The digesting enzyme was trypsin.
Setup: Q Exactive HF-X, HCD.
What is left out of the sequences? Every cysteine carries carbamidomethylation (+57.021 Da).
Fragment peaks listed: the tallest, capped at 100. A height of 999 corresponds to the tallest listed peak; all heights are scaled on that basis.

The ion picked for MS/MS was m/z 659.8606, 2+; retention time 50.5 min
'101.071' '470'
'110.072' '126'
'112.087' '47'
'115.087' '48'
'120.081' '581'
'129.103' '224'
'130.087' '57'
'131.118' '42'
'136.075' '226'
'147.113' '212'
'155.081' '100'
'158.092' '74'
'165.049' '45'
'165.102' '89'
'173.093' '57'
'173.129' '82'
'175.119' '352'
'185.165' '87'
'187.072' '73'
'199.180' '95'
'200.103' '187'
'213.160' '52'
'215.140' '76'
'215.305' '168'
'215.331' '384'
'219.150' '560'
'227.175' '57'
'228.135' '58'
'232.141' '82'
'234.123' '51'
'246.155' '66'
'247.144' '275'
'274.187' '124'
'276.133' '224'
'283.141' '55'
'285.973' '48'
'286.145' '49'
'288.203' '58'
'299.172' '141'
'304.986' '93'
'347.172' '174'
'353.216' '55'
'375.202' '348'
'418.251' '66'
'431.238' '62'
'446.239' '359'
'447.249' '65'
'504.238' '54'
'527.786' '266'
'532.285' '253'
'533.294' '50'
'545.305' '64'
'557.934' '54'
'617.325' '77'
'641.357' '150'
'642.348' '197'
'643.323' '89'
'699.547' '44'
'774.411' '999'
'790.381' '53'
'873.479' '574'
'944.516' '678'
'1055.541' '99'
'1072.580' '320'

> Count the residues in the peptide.
11 residues.

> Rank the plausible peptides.
VFQAVIETQQR
Probability: 0.99

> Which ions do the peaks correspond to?
* 774.411 = y6
* 944.516 = y8
* 120.081 = immonium F
* 873.479 = y7
* 219.150 = a2
* 101.071 = immonium Q
* 446.239 = b4
* 175.119 = y1
* 375.202 = b3
* 1072.580 = y9
* 247.144 = b2
* 527.786 = y9-H2O++
* 532.285 = y4
* 276.133 = int(FQ)
* 200.103 = int(QA)
* 347.172 = int(FQA)
* 299.172 = int(QAV)
* 1055.541 = y9-NH3
* 185.165 = int(VI-CO)
* 158.092 = y1-NH3
* 545.305 = b5
* 431.238 = y3
* 213.160 = int(VI)
* 112.087 = immonium R-NH3

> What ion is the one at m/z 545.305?
The ion b5 gives the peak at m/z 545.305; it corresponds to the first 5 residues (VFQAV), charge 1+.